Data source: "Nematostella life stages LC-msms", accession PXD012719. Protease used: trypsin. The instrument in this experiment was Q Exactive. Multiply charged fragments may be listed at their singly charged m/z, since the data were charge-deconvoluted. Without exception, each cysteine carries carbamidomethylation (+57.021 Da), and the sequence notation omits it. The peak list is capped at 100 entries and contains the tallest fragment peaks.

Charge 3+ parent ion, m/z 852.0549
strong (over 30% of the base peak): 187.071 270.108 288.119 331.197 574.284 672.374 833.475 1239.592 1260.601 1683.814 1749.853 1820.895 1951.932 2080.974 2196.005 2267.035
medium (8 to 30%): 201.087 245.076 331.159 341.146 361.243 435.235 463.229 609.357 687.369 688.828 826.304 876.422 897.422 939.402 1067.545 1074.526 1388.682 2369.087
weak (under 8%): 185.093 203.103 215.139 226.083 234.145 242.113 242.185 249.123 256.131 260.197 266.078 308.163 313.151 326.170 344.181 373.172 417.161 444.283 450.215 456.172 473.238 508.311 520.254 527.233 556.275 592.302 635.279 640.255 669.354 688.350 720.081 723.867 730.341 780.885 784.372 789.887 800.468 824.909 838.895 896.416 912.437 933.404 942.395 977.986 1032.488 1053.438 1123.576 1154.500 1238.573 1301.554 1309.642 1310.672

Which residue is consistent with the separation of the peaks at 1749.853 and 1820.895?
Between the peaks lies a gap of 71.042, matching alanine (A), for which the residue mass is 71.037.

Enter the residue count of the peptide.
23 residues.

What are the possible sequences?
GETADEMATAMHWEGHKPMLPSK 0.99

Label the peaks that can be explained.
234.145 is y2 | 331.197 is y3 | 444.283 is y4 | 672.374 is y6 | 800.468 is y7 | 723.867 is y12++ | 824.909 is y14++ | 1749.853 is y15 | 1820.895 is y16 | 1951.932 is y17 | 2080.974 is y18 | 2196.005 is y19 | 2267.035 is y20 | 187.071 is b2 | 288.119 is b3 | 270.108 is b3-H2O | 341.146 is b4-H2O | 456.172 is b5-H2O | 185.093 is internal PS | 245.076 is internal DE | 417.161 is internal ETAD

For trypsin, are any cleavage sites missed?
None.

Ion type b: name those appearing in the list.
b2 and b3.

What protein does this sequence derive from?
Serpin domain-containing protein (NEMVEDRAFT_v1g122048, A7SKW7), residues 37 to 59.

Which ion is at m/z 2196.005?
The peak at m/z 2196.005 is assigned to y19, which represents the last 19 residues (DEMATAMHWEGHKPMLPSK), charge 1+.